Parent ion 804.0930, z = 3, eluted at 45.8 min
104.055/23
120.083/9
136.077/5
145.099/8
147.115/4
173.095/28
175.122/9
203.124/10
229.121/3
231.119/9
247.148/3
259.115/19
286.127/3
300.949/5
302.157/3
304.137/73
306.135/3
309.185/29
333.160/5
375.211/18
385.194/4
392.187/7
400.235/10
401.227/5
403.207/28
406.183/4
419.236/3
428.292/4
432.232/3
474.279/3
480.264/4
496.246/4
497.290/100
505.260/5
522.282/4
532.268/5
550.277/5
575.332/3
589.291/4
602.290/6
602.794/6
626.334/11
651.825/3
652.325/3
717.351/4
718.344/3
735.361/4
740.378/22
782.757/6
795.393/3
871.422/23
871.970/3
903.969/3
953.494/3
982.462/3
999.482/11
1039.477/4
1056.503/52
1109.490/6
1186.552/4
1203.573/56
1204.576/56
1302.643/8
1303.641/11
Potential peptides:
1) IDYIVHQM[Oxidation]ALAGLEQHM[Oxidation]PLAK, probability 0.90
Mods: oxidation on M8 and oxidation on M17
Elemental formula: C107H172N28O31S2
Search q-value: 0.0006
Species: Carnobacterium divergens
Measured neutral mass: 2409.257 Da
Stretches of unproven order: I1-D2, H6-H16, P18-A20
Annotation: 104.055 [imm M]; 136.077 [imm Y]; 147.115 [y1]; 229.121 [b2]; 392.187 [b3]; 428.292 [y4]; 575.332 [y5]; 782.757 [parent-CH4SO 3+]; 871.970 [y16-CH4SO 2+]; 903.969 [y16 2+]; 953.494 [y17 2+]; 999.482 [b8-NH3]
Further peaks fit a co-eluting peptide: TAMVFGQMNEPPGAR [z=2] - 173.095 [b2]; 175.122 [y1]; 304.137 [b3]; 400.235 [y4]; 403.207 [b4]; 497.290 [y5]; 550.277 [b5]; 626.334 [y6]; 735.361 [b7]; 740.378 [y7]; 871.422 [y8]; 1056.503 [y10]; 1109.490 [b10]; 1203.573 [y11]; 1302.643 [y12]

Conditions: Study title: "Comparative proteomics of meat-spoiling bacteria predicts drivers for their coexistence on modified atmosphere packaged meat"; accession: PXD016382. Sample conditions: material: bacterial cells; medium: meat simulation medium; time: exponential growth phase. Proteins were subjected to digestion with trypsin. The instrument was Q Exactive HF-X, and the fragmentation method was HCD.